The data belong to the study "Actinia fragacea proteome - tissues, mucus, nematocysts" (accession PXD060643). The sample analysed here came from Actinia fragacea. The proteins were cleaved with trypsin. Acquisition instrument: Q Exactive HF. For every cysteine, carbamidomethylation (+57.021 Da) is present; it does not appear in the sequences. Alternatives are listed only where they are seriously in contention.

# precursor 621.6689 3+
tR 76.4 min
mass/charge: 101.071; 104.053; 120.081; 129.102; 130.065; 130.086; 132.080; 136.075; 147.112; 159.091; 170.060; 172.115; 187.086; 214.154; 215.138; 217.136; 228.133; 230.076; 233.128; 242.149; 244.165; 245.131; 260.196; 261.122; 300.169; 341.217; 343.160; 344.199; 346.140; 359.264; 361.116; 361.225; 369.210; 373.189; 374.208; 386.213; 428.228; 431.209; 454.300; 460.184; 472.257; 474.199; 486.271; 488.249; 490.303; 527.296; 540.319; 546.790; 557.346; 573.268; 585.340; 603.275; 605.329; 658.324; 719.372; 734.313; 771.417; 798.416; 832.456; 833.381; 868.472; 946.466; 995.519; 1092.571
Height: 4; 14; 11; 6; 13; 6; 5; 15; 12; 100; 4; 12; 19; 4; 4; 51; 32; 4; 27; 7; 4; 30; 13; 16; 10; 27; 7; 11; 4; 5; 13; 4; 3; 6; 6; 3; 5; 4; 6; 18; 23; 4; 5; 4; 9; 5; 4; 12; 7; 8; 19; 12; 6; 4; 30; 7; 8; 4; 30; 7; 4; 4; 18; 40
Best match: MIVQLWPYINDMVIK
Certainty: confident, 99%
Calculated monoisotopic mass: 1861.9834 Da; Error: +0.8 ppm; Bond coverage: 13 of 14; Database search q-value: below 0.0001; Order not fixed by the main ion series: M1-I2
Peak identities: 101.07 -> imm Q, 104.05 -> imm M, 129.10 -> y1-H2O, 130.09 -> y1-NH3, 136.08 -> imm Y, 147.11 -> y1, 159.09 -> imm W, 214.15 -> internal QL-CO, 217.14 -> a2, 228.13 -> internal VQ, 230.08 -> internal ND, 233.13 -> internal PY-CO, 242.15 -> internal QL, 245.13 -> b2, 260.20 -> y2, 261.12 -> internal PY, 300.17 -> internal LW, 341.22 -> internal IVQ, 343.16 -> internal IND, 344.20 -> b3, 346.14 -> internal DMV, 359.26 -> y3, 361.12 -> internal NDM, 374.21 -> internal PYI, 428.23 -> internal QLW, 454.30 -> internal IVQL, 460.18 -> internal NDMV, 472.26 -> b4, 474.20 -> internal INDM, 488.25 -> internal PYIN, 490.30 -> y4, 527.30 -> internal VQLW, 546.79 -> y9²⁺, 557.35 -> a5, 585.34 -> b5, 603.28 -> internal PYIND, 605.33 -> y5, 719.37 -> y6, 734.31 -> internal PYINDM, 771.42 -> b6, 832.46 -> y7, 868.47 -> b7, 995.52 -> y8, 1092.57 -> y9